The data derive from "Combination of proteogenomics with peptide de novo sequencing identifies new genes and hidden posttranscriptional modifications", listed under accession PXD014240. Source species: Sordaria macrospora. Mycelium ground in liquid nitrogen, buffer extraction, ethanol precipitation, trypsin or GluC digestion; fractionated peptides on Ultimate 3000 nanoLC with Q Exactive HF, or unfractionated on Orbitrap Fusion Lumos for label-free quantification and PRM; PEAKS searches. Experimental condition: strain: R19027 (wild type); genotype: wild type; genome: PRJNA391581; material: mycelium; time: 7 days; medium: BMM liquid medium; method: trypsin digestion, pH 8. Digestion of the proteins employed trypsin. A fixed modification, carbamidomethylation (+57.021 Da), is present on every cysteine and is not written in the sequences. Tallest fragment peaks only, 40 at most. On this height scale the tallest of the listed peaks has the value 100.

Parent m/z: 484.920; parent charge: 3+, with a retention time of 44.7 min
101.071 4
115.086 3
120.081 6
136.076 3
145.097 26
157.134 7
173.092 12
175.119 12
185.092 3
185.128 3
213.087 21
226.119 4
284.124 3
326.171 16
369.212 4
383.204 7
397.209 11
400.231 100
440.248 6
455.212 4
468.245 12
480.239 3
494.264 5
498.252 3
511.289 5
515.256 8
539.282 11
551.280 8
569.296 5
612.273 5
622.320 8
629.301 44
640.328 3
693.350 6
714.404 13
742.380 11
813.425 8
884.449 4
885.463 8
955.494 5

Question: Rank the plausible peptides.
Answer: TAPDLAAAINDPQR
Estimated confidence: 0.99

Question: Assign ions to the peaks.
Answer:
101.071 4 immonium Q
115.086 3 ?
120.081 6 ?
136.076 3 ?
145.097 26 a2
157.134 7 internal LA-CO
173.092 12 b2
175.119 12 y1
185.092 3 internal PD-CO
185.128 3 internal LA
213.087 21 internal PD
226.119 4 internal PQ
284.124 3 internal APD
326.171 16 internal PDL
369.212 4 ?
383.204 7 y3-NH3
397.209 11 internal APDL
400.231 100 y3
440.248 6 ?
455.212 4 ?
468.245 12 internal PDLAA
480.239 3 b5-H2O
494.264 5 ?
498.252 3 b5
511.289 5 ?
515.256 8 y4
539.282 11 internal PDLAAA
551.280 8 b6-H2O
569.296 5 b6
612.273 5 y5-NH3
622.320 8 b7-H2O
629.301 44 y5
640.328 3 b7
693.350 6 b8-H2O
714.404 13 ?
742.380 11 y6
813.425 8 y7
884.449 4 y8
885.463 8 ?
955.494 5 y9

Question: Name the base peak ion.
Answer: At m/z 400.231: y3, corresponding to the last 3 residues (PQR), charge 1+.

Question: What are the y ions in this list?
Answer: y1, y3, y4, y5, y6, y7, y8 and y9.

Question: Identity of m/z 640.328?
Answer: m/z 640.328 corresponds to b7, i.e. the first 7 residues (TAPDLAA), charge 1+.